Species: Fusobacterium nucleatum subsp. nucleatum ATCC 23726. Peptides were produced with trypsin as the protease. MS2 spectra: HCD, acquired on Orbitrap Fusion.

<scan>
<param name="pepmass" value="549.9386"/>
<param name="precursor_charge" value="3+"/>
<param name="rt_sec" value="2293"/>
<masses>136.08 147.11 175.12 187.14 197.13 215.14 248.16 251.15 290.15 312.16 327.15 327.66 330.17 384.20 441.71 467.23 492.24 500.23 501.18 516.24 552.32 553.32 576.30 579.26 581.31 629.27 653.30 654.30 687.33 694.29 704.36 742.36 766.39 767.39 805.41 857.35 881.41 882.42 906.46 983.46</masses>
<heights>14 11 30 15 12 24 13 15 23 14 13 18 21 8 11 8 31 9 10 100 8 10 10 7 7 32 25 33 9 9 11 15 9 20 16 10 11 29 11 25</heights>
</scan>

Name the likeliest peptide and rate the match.
- KPNC(cam)EITTQDNVTK (prob. 99%)

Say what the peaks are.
[(147.11, "y1"), (248.16, "y2"), (576.30, "y5"), (704.36, "y6"), (805.41, "y7"), (906.46, "y8"), (500.23, "b4"), (629.27, "b5"), (742.36, "b6"), (687.33, "y6-NH3")]

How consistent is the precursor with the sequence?
Against the calculated m/z of 549.9384, the error is +0.4 ppm.

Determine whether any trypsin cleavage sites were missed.
None were missed.

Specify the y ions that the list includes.
y1, y2, y5, y6, y7 and y8.